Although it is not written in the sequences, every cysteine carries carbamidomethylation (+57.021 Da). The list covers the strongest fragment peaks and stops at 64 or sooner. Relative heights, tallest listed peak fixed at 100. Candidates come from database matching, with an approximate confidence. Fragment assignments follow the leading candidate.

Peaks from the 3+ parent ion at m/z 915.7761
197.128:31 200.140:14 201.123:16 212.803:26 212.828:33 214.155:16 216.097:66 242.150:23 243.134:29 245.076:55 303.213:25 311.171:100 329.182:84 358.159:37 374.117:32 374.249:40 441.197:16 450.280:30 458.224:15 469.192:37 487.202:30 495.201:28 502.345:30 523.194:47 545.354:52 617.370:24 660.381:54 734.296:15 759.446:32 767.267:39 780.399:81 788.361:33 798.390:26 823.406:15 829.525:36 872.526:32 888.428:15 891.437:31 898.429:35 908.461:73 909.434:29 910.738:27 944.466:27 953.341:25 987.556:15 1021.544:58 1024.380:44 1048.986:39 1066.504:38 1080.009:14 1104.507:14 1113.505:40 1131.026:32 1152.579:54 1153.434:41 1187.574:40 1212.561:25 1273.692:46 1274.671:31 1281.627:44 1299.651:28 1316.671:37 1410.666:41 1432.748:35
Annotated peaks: no assignments
First choice: no confident match
Observed mass: 2744.306 Da

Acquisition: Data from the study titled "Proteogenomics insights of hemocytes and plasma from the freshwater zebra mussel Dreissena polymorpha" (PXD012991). This one is from Dreissena polymorpha. The peptides come from proteins digested with trypsin. The mass spectrometer was Q Exactive.